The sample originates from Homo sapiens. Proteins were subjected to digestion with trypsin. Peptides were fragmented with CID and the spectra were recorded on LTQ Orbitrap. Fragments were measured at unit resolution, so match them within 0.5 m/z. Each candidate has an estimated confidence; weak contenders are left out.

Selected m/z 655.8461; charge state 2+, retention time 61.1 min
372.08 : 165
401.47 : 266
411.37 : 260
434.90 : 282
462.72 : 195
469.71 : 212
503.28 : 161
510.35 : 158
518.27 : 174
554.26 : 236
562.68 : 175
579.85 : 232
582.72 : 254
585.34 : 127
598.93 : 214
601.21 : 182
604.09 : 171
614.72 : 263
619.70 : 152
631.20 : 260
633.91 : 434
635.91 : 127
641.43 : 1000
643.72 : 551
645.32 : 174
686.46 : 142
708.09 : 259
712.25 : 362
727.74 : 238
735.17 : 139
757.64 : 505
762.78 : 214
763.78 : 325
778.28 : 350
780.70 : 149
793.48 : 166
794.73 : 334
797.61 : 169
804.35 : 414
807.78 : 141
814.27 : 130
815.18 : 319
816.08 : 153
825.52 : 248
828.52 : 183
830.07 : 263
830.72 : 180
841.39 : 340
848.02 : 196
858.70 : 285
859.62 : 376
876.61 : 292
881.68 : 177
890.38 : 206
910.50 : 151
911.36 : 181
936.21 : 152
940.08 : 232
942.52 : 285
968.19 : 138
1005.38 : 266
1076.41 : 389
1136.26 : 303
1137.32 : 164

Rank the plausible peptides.
1. SM[+15.9949]AFTGDALLIR [99%]

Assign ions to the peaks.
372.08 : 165 [?]
401.47 : 266 [y3]
411.37 : 260 [?]
434.90 : 282 [?]
462.72 : 195 [?]
469.71 : 212 [?]
503.28 : 161 [y9²⁺]
510.35 : 158 [?]
518.27 : 174 [?]
554.26 : 236 [b5]
562.68 : 175 [?]
579.85 : 232 [?]
582.72 : 254 [?]
585.34 : 127 [y5]
598.93 : 214 [?]
601.21 : 182 [?]
604.09 : 171 [?]
614.72 : 263 [?]
619.70 : 152 [?]
631.20 : 260 [?]
633.91 : 434 [?]
635.91 : 127 [?]
641.43 : 1000 [?]
643.72 : 551 [?]
645.32 : 174 [?]
686.46 : 142 [?]
708.09 : 259 [?]
712.25 : 362 [?]
727.74 : 238 [?]
735.17 : 139 [?]
757.64 : 505 [y7]
762.78 : 214 [?]
763.78 : 325 [?]
778.28 : 350 [?]
780.70 : 149 [?]
793.48 : 166 [?]
794.73 : 334 [?]
797.61 : 169 [?]
804.35 : 414 [?]
807.78 : 141 [?]
814.27 : 130 [?]
815.18 : 319 [?]
816.08 : 153 [?]
825.52 : 248 [?]
828.52 : 183 [?]
830.07 : 263 [?]
830.72 : 180 [?]
841.39 : 340 [?]
848.02 : 196 [?]
858.70 : 285 [y8]
859.62 : 376 [?]
876.61 : 292 [?]
881.68 : 177 [?]
890.38 : 206 [?]
910.50 : 151 [b9]
911.36 : 181 [?]
936.21 : 152 [?]
940.08 : 232 [?]
942.52 : 285 [?]
968.19 : 138 [?]
1005.38 : 266 [b10-H2O or y9]
1076.41 : 389 [y10]
1136.26 : 303 [?]
1137.32 : 164 [?]

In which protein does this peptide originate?
Persulfide dioxygenase ETHE1, mitochondrial (ETHE1, O95571), residues 148 to 159.

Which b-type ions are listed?
b5 and b9.

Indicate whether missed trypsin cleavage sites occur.
It has none.

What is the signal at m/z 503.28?
m/z 503.28 is assigned as y9²⁺, that is, the last 9 residues (FTGDALLIR), charge 2+.